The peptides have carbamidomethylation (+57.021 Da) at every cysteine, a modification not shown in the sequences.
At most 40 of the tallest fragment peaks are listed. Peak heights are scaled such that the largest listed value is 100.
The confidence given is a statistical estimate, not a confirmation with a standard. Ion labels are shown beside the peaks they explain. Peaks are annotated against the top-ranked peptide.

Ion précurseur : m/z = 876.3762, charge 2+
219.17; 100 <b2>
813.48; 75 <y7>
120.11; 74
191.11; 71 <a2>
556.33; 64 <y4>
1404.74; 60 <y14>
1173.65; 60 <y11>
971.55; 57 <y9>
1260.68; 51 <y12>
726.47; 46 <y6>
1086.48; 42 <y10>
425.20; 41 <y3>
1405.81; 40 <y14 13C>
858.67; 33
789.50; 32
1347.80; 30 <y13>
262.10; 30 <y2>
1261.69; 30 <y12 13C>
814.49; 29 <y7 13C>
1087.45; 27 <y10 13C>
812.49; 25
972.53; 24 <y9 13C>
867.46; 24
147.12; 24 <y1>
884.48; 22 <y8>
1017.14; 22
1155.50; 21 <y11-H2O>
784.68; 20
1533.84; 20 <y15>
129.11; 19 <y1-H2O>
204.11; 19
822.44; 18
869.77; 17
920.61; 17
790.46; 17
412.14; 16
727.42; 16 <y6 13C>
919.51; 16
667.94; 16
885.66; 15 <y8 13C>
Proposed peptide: FAEGSSSDSASGLMYDK (99%)
Theoretical neutral mass: 1750.7356 Da
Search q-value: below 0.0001
Source protein: Transmembrane protein (TGME49_263280, A0A125YWA3)
Protein's organism: Toxoplasma gondii

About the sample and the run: Sample from Toxoplasma gondii. For digestion, trypsin was used. Measured on Orbitrap Eclipse. Fragment masses are of low resolution, good to about 0.5 m/z.